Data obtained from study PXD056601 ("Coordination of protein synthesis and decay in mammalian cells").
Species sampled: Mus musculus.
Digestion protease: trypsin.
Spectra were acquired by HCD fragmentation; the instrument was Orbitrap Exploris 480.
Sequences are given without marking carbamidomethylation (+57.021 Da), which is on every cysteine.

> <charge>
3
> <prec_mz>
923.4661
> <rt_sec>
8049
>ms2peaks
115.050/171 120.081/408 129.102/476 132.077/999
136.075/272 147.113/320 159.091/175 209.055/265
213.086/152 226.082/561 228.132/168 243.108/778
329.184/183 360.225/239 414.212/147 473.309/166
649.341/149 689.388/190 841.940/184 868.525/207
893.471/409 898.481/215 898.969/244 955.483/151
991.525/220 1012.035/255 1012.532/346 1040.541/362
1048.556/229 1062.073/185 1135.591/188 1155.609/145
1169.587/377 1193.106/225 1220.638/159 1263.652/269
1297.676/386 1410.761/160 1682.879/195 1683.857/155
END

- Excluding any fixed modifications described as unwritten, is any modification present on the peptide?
  No modifications to list.

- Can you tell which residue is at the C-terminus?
  Residue: lysine (K).

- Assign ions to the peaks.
  y1 +K at 147.113; y3 +NV at 360.225; y4 +L at 473.309; y6 +SE at 689.388; y8 +GF at 893.471; y9 +F at 1040.541; y10 +E at 1169.587; y11 +K at 1297.676; y11(2+) at 649.341; y12 +I at 1410.761; y15 +SNA at 1682.879; y15(2+) at 841.940; y16(2+) +L at 898.481; y17(2+) +W at 991.525; y18(2+) +N at 1048.556; y20(2+) +TL at 1155.609; y22(2+) +SE at 1263.652; b2 +NQ at 243.108; y1-H2O at 129.102; b2-NH3 at 226.082; internal LN at 228.132; internal TLN at 329.184; internal LNW at 414.212; F immonium at 120.081; W immonium at 159.091

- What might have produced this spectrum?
  NQSETLNWLSNAIKEFGFSELNVK (high)

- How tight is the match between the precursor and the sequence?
  Theoretical m/z = 923.4678, thus error = -1.9 ppm.